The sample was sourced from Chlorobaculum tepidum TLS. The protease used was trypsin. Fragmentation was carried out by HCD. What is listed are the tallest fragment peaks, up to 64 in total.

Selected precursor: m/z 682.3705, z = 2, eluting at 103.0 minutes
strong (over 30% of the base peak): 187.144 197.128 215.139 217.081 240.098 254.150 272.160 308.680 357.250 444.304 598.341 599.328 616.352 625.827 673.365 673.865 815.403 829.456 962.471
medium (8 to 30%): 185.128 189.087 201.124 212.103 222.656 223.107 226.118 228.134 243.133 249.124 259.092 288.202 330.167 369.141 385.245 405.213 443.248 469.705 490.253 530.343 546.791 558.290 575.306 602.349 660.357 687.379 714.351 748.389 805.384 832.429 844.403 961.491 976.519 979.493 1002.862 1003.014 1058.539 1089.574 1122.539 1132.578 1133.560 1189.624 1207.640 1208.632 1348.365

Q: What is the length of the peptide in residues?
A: It contains 12 residues.

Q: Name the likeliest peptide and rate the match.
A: LTGIFTDGDLRR
P(correct): 0.98

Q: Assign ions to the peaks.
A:
- 444.30: y3
- 616.35: y5
- 832.43: y7
- 979.49: y8
- 490.25: y8^2+
- 546.79: y9^2+
- 575.31: y10^2+
- 625.83: y11^2+
- 215.14: b2
- 272.16: b3
- 385.25: b4
- 748.39: b7
- 1189.62: b11
- 598.34: y5-H2O
- 599.33: y5-NH3
- 714.35: y6-NH3
- 815.40: y7-NH3
- 961.49: y8-H2O
- 962.47: y8-NH3
- 1132.58: y10-NH3
- 197.13: b2-H2O
- 254.15: b3-H2O
- 187.14: a2
- 357.25: a4
- 673.37: prec-H2O^2+
- 673.87: prec-NH3^2+
- 189.09: internal TD-CO
- 217.08: internal TD
- 249.12: internal FT

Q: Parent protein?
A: Carbohydrate isomerase, KpsF/GutQ family (CT0270, Q8KFQ2), residues 220 to 231.

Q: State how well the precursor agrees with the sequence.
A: Theory gives m/z 682.3701; the error is then +0.6 ppm.